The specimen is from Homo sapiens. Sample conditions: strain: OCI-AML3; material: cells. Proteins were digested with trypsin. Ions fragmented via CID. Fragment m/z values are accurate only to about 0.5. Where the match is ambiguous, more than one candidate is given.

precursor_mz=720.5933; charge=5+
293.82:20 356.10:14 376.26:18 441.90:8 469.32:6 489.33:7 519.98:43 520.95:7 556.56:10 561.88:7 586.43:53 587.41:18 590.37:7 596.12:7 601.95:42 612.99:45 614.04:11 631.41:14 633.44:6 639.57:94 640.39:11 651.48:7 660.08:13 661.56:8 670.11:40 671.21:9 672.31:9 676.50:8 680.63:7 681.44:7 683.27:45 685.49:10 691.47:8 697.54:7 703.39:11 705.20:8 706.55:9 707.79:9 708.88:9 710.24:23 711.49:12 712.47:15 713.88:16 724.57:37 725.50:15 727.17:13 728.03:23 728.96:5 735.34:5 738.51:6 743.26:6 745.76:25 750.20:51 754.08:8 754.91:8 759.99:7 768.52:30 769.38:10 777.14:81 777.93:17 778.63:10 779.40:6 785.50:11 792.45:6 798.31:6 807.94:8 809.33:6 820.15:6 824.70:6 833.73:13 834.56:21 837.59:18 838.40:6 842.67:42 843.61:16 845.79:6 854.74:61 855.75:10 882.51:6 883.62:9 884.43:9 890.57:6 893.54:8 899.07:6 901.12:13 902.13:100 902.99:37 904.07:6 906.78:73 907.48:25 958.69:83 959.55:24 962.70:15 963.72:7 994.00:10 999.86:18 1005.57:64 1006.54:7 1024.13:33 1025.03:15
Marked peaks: 376.26 (y1), 489.33 (y2), 586.43 (y3), 785.50 (y5), 882.51 (y6), 519.98 (y7^2), 612.99 (y8^2), 670.11 (y9^2), 777.14 (y11^2), 842.67 (y12^2), 899.07 (y13^2), 631.41 (b7^2), 660.08 (b8^2), 724.57 (b9^2), 837.59 (b11^2), 902.13 (b12^2), 958.69 (b13^2), 1024.13 (b14^2), 906.78 (b19^3), 768.52 (y5-17), 769.38 (y5-17 iso1)
Best candidate: [+229.1629]-K[+229.1629]LNFNGEGEPEELMVDNWRPAQPLK[+229.1629]
Estimated confidence: 99%
Mods: a TMT 6/10/11-plex tag on the N-terminus, a TMT 6/10/11-plex tag on K1 and a TMT 6/10/11-plex tag on K25 | Calculated monoisotopic mass: 3597.9222 Da | Share of listed intensity explained: 40% | Bonds covered: 15 of 24 | Protein: Carbonic anhydrase 2 (CA2, P00918) | Location: 227-251 | Neutral mass: 3597.930 Da